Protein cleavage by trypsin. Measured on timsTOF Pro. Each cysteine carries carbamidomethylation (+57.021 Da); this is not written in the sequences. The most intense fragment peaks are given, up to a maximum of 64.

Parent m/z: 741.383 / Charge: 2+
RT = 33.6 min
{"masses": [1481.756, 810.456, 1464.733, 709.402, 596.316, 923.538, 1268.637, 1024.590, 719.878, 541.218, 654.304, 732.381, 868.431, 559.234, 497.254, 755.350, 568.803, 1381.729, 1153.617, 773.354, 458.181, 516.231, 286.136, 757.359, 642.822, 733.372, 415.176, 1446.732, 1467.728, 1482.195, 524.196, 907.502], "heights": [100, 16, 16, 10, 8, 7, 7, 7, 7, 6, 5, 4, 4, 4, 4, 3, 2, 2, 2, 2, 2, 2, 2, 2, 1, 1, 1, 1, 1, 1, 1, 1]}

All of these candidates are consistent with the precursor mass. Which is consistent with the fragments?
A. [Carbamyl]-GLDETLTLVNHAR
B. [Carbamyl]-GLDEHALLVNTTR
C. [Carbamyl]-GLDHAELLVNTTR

The answer is A.

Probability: 85%
Peak identities:
458.18 → b4
497.25 → y4
541.22 → b5-H2O
559.23 → b5
568.80 → y10-NH3(2+)
596.32 → y5
654.30 → b6-H2O
709.40 → y6
732.38 → precursor-H2O(2+)
755.35 → b7-H2O
773.35 → b7
810.46 → y7
868.43 → b8-H2O
923.54 → y8
1024.59 → y9
1153.62 → y10
1268.64 → y11
1381.73 → y12
1481.76 → precursor